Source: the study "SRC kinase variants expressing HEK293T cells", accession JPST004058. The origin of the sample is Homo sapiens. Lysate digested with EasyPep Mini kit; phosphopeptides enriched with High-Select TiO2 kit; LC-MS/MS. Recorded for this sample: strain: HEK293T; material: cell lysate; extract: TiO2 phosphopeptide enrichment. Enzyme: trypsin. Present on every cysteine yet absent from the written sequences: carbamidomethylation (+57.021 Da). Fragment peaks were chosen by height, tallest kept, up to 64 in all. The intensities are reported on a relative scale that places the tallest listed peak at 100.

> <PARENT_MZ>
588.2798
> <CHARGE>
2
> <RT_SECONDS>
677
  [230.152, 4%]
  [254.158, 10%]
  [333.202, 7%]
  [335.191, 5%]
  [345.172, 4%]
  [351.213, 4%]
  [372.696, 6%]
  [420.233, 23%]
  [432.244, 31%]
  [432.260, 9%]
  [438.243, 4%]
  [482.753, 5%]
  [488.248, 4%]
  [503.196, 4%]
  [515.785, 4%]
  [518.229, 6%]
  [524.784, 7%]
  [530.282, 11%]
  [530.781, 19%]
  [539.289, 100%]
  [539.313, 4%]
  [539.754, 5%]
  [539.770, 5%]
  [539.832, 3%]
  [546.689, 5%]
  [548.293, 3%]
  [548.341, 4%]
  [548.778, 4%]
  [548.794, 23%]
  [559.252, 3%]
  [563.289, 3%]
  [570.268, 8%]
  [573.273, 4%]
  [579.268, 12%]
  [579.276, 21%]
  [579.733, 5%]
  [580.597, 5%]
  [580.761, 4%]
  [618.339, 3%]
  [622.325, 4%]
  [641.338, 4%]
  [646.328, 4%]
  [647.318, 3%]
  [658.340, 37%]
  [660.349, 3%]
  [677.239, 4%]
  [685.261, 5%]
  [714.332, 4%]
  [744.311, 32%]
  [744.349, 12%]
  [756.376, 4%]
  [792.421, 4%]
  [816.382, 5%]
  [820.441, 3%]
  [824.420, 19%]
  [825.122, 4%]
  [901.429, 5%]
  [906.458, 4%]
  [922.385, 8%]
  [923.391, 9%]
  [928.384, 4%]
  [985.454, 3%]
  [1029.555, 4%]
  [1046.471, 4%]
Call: RPPS[Phospho]PEPSTK 99%
Mods: phosphorylation on S4
Molecular formula: C47H79N14O19P
Monoisotopic mass: 1174.5384 Da
Error: +5.7 ppm
Bonds covered: 6 of 9
Protein: Spectrin beta chain, non-erythrocytic 1 (SPTBN1, Q01082)
Species: Homo sapiens
Observed mass: 1174.545 Da
Ion assignments: 335.191: y3 +STK, 432.244: y4 +P, 658.340: y6 +PE, 922.385: y8 +PS[Phospho], 254.158: b2 +RP, 351.213: b3 +P, 744.311: b6 +S[Phospho]PE, 928.384: b8 +PS, 230.152: y2-H2O, 824.420: y8-H3PO4, 333.202: b3-H2O, 420.233: b4-H3PO4, 646.328: b6-H3PO4, 539.289: precursor-H3PO4++, 579.268: precursor-H2O++, 685.261: internal-PPS[Phospho]PEP, 923.391: y8 isotope